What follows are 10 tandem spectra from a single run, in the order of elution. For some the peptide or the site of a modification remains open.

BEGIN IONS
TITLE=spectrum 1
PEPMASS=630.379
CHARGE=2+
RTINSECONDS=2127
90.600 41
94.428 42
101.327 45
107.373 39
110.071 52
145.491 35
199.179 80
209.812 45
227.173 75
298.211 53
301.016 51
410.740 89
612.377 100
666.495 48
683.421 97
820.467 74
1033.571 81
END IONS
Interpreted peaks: 110.071 H immonium, 199.179 a2, 227.173 b2, 298.211 b3, 410.740 y8^2, 612.377 y6, 683.421 y7, 820.467 y8, 1033.571 y11
Best hit: LIAAAHAAGIPVR, very likely
Molecular formula: C57H98N18O14; Monoisotopic mass: 1258.7510 Da; Species: Nitrospira moscoviensis; Measured neutral mass: 1258.743 Da

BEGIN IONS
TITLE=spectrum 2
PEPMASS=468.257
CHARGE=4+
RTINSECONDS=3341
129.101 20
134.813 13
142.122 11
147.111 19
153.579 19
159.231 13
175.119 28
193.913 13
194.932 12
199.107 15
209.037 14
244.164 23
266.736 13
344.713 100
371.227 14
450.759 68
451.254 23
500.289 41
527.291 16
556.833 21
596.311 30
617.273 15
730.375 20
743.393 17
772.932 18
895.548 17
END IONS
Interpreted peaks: 175.119 y1, 344.713 y5^2, 450.759 y7^2, 500.289 y8^2, 527.291 b5, 556.833 y9^2, 743.393 b13^2
Best hit: LREAGC[Carbamidomethyl]AIVPDFRPLR, very likely
Molecular formula: C82H136N26O22S; Monoisotopic mass: 1869.0043 Da; Species: Nitrospira moscoviensis; Measured neutral mass: 1868.999 Da

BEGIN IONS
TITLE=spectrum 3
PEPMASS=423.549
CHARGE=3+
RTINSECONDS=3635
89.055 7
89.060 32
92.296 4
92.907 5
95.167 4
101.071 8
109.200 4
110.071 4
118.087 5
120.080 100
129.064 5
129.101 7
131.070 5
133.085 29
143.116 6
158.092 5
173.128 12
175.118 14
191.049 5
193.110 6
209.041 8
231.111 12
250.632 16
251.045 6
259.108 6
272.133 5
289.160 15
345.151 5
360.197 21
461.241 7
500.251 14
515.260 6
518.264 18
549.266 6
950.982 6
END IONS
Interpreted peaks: 101.071 a1, 120.080 F immonium, 129.064 internal GA, 158.092 y1-NH3, 175.118 y1, 250.632 y6-H2O^2, 259.108 b2-NH3, 272.133 y3-NH3, 289.160 y3, 345.151 b3-H2O, 360.197 y4, 461.241 y5, 500.251 y6-H2O, 515.260 b5-H2O, 518.264 y6
Best hit: QFSIGAFGTAGGR, very likely
Molecular formula: C56H85N17O17; Monoisotopic mass: 1267.6309 Da; Species: Nitrospira moscoviensis; Measured neutral mass: 1267.625 Da

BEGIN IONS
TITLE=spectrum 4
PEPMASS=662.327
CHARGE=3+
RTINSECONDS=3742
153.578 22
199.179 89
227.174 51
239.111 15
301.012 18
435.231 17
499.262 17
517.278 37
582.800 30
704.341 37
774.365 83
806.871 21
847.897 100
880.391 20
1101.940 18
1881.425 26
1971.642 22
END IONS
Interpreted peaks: 199.179 a2, 227.174 b2, 435.231 y3, 517.278 y9^2, 582.800 y10^2, 704.341 y12^2
Best hit: ILFGM[Oxidation]NEMGLASNRPYR, very likely
Molecular formula: C86H137N25O25S2; Monoisotopic mass: 1983.9659 Da; Species: Nitrospira moscoviensis; Measured neutral mass: 1983.959 Da

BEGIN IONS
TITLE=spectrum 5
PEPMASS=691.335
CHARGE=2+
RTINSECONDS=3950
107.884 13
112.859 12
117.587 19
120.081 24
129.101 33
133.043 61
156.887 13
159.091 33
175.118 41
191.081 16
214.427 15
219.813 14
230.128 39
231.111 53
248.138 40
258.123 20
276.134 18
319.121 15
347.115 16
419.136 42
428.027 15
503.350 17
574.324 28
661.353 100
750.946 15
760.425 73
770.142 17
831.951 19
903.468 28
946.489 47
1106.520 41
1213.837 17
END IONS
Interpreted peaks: 120.081 F immonium, 133.043 C(cam) immonium, 159.091 W immonium, 175.118 y1, 248.138 a2, 258.123 b2-H2O, 276.134 b2, 319.121 internal C[Carbamidomethyl]W-CO, 347.115 internal C[Carbamidomethyl]W, 419.136 b3-NH3, 574.324 y6, 661.353 y7, 760.425 y8, 946.489 y9, 1106.520 y10
Best hit: QFC[Carbamidomethyl]WVSGGLTAR, very likely
Molecular formula: C61H92N18O17S; Monoisotopic mass: 1380.6609 Da; Species: Nitrospira moscoviensis; Measured neutral mass: 1380.655 Da

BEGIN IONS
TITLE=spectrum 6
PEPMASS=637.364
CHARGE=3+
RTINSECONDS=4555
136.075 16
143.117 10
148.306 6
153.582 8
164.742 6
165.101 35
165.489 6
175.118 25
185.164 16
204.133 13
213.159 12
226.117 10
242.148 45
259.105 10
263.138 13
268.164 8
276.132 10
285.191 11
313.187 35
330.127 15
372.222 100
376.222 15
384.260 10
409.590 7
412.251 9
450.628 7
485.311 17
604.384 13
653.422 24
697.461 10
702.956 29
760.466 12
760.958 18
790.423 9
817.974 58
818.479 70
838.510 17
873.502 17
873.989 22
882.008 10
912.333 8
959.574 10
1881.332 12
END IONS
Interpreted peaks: 165.101 y3-H2O^2, 175.118 y1, 259.105 b2-NH3, 276.132 b2, 330.127 internal DDV, 653.422 y12^2, 702.956 y13^2, 760.466 y14^2, 817.974 y15^2, 818.479 y15^2+i, 838.510 y8, 873.502 y16-NH3^2, 882.008 y16^2
Best hit: FQDDVVVLRPLPALTAR, very likely
Molecular formula: C87H144N24O24; Monoisotopic mass: 1909.0785 Da; Species: Nitrospira moscoviensis; Measured neutral mass: 1909.070 Da

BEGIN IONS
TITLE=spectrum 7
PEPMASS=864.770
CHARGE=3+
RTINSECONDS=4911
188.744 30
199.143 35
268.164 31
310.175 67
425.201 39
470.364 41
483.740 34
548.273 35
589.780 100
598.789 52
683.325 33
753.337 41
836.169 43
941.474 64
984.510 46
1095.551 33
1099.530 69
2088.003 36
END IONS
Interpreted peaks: 199.143 b2, 268.164 internal PGL, 310.175 y2, 425.201 y3, 941.474 y8, 1099.530 y10
Best hit: VVPGLTNAHFQETVSAGALQFDYK, toss-up
Measured neutral mass: 2591.288 Da

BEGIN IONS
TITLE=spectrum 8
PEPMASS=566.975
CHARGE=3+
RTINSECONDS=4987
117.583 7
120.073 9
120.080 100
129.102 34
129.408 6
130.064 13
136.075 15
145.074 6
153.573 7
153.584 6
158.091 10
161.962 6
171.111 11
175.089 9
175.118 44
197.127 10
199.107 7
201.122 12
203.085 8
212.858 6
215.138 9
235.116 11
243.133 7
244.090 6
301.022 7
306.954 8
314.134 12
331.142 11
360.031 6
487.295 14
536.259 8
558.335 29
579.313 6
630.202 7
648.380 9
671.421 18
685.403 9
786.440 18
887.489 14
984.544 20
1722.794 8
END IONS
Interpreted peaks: 158.091 y1-NH3, 175.089 a2, 175.118 y1, 203.085 b2, 314.134 internal PTD, 331.142 b3, 487.295 y4, 558.335 y5, 671.421 y6, 786.440 y7, 887.489 y8, 984.544 y9
Best hit: MAQLGLTPTDIANVVR, near certain
Molecular formula: C73H127N21O23S; Monoisotopic mass: 1697.9134 Da; Species: Nitrospira moscoviensis; Measured neutral mass: 1697.903 Da

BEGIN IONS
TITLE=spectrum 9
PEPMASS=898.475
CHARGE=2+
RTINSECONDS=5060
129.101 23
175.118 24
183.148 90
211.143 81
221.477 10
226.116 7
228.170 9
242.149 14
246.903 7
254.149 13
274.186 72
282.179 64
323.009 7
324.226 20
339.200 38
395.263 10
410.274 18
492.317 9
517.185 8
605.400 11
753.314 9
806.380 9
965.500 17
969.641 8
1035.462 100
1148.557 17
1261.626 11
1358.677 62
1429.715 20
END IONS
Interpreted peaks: 129.101 a2, 175.118 y1, 183.148 internal PI-CO, 211.143 internal PI, 254.149 b3, 274.186 y2, 282.179 internal PIA, 324.226 internal PLL, 395.263 internal IAPL, 492.317 internal PIAPL, 605.400 internal PIAPLL, 1035.462 y9, 1148.557 y10, 1261.626 y11, 1358.677 y12, 1429.715 y13
Best hit: GVPIAPLLPANC[Carbamidomethyl]GFDVR, near certain
Molecular formula: C81H130N22O22S; Monoisotopic mass: 1794.9451 Da; Species: Nitrospira moscoviensis; Measured neutral mass: 1794.935 Da

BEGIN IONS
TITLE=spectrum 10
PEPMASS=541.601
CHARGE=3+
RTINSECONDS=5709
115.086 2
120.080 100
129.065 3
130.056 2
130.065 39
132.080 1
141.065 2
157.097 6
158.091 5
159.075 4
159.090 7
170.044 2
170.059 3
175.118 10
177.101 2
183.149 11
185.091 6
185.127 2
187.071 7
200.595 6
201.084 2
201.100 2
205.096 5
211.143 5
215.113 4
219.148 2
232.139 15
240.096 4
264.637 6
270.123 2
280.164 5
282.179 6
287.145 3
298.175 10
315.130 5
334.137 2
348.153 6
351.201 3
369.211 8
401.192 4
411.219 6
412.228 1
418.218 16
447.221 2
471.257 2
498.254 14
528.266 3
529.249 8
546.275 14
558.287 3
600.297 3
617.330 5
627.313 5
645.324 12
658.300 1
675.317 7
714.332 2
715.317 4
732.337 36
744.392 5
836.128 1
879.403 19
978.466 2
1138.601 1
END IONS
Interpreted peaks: 120.080 F immonium, 157.097 a2, 158.091 y1-NH3, 159.075 internal GE-CO, 159.090 W immonium, 175.118 y1, 177.101 internal FG-CO, 183.149 internal PI-CO, 185.091 b2, 185.127 internal IA, 187.071 internal GE, 201.084 internal AE, 201.100 y3-NH3^2, 205.096 internal FG, 211.143 internal PI, 215.113 y2-NH3, 232.139 y2, 280.164 b3-H2O, 282.179 internal PIA, 298.175 b3, 315.130 internal GEQ, 334.137 internal FGE, 348.153 internal AEF, 351.201 b4-H2O, 369.211 b4, 401.192 y3-NH3, 411.219 internal PIAE, 418.218 y3, 447.221 internal AEFV, 498.254 b5, 528.266 y4-H2O, 529.249 y4-NH3, 546.275 y4, 558.287 internal PIAEF, 617.330 a6, 627.313 b6-H2O, 645.324 b6, 675.317 y5, 714.332 y6-H2O, 715.317 y6-NH3, 732.337 y6, 744.392 b7, 879.403 y7, 978.466 y8
Best hit: SPIAEFVFGEQWGR, near certain
Molecular formula: C76H107N19O21; Monoisotopic mass: 1621.7889 Da; Species: Nitrospira moscoviensis; Measured neutral mass: 1621.781 Da

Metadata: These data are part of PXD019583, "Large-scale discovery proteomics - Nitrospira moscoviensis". Sample origin: Nitrospira moscoviensis. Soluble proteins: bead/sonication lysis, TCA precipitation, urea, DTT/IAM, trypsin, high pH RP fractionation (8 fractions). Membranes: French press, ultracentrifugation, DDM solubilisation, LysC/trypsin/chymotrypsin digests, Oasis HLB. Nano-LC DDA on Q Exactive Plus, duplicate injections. Experimental condition: run type: fraction series; strain: M-1; genome: NZ_CP011801.1; material: cells; medium: NOB mineral salts medium with nitrite; setting: membrane bioreactor, steady state; extract: soluble protein fraction, high pH reversed-phase fractionated; fraction: high pH fraction 7. The peptides result from digestion with trypsin.